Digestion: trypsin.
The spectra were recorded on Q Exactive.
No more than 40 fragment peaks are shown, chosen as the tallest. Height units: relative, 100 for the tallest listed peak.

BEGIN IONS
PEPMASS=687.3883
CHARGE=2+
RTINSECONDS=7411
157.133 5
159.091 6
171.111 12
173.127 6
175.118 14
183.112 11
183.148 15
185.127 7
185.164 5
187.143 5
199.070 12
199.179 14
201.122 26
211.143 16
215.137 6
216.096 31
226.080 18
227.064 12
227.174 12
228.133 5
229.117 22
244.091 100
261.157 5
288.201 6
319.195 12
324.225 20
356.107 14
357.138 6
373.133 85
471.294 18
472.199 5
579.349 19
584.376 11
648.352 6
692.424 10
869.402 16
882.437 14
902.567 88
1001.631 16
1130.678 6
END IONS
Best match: NEEVPIIFLTAK
Probability correct: 99%
Not ruled out: none close
PTMs: none | Chemical formula: C64H104N14O19 | Precursor error: +1.3 ppm | Bond coverage: 6 of 11 | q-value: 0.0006 | Precursor neutral mass: 1372.762 Da | Residues the ladder does not order: N1-E2, P5-I6, F8-L9, T10-K12
Fragment assignments:
- y3, 319.195
- y5, 579.349
- y6, 692.424
- y8, 902.567
- y9, 1001.631
- y10, 1130.678
- b2, 244.091
- b3, 373.133
- b4, 472.199
- y2-NH3, 201.122
- b2-H2O, 226.080
- b2-NH3, 227.064
- b3-NH3, 356.107
- a2, 216.096
- internal-PI-CO, 183.148
- internal-LT-CO, 187.143
- internal-II-CO, 199.179
- internal-PI, 211.143
- internal-LT, 215.137
- internal-II, 227.174
- internal-EV, 229.117
- internal-IF, 261.157
- internal-PII, 324.225
- internal-PIIF, 471.294
- internal-PIIFL, 584.376